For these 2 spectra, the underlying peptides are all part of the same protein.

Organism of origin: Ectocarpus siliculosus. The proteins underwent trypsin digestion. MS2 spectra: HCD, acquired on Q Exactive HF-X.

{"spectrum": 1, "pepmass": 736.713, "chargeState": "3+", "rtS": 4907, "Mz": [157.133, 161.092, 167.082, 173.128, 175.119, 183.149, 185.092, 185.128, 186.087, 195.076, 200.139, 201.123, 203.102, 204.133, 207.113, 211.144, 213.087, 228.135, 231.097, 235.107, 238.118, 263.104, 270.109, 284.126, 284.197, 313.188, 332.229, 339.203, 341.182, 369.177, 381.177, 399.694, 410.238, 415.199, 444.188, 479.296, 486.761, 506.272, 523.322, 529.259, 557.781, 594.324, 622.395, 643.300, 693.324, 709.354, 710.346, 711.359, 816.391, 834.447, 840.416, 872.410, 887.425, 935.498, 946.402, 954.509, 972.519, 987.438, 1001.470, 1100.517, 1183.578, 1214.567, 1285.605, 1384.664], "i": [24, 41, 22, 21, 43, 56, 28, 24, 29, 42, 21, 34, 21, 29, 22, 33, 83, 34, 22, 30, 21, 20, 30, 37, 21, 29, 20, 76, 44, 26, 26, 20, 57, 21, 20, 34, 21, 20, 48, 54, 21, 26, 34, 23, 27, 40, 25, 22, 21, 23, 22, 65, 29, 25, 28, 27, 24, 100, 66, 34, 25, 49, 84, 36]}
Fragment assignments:
mz,ion
204.133,y2+ +GK
332.229,y3+ +K
479.296,y4+ +F
594.324,y5+ +D
709.354,y6+ +D
872.410,y7+ +Y
987.438,y8+ +D
1100.517,y9+ +I
1214.567,y10+ +N
1285.605,y11+ +A
643.300,y11++
1384.664,y12+ +V
231.097,b2+ +ET
711.359,b7+
840.416,y15-NH3++
213.087,b2-H2O+
284.126,b3-H2O+
381.177,b4-H2O+
203.102,a2+
284.197,int(ALV)
313.188,int(LQA)
339.203,int(PLQ)
410.238,int(APLQ)
523.322,int(PLQAL)
Peptide: ETAPLQALVANIDYDDFKGK
Probability correct: 99%

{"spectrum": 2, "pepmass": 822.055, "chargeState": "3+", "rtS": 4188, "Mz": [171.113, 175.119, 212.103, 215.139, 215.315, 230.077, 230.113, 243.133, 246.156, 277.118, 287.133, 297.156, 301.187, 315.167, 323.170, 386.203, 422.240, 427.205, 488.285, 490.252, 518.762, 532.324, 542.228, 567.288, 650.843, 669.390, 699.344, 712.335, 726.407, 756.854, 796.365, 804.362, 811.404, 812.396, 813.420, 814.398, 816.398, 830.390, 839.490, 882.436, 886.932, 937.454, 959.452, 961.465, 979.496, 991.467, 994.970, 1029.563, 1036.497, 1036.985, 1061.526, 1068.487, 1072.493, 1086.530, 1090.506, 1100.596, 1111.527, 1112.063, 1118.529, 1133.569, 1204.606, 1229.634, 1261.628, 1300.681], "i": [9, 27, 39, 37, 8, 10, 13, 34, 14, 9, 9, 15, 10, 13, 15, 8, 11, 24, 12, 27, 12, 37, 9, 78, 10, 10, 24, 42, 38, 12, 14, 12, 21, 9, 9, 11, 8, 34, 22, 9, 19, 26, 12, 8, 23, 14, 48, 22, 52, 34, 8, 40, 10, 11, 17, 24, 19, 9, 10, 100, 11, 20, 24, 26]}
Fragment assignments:
mz,ion
175.119,y1+ +R
246.156,y2+ +A
488.285,y4+ +IE
699.344,y12++
756.854,y13++ +D
830.390,y14++ +F
886.932,y15++ +I
937.454,y16++ +T
994.970,y17++ +D
1068.487,y18++ +M[+15.9949]
230.113,b3+ +GTA
212.103,b3-H2O+
1090.506,b11-CH4SO+
Peptide: GTAVM[+15.9949]DTIFDSYRPYAGDIEAR
Probability correct: 99%

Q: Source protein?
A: PBipA, plastid GTPase BipA/TypA (PBipA, D7FV09).

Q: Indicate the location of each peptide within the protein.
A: ETAPLQALVANIDYDDFKGK (248-267), GTAVMDTIFDSYRPYAGDIEAR (512-533).

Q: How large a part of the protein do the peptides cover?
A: A total of 42 of 647 residues (6%).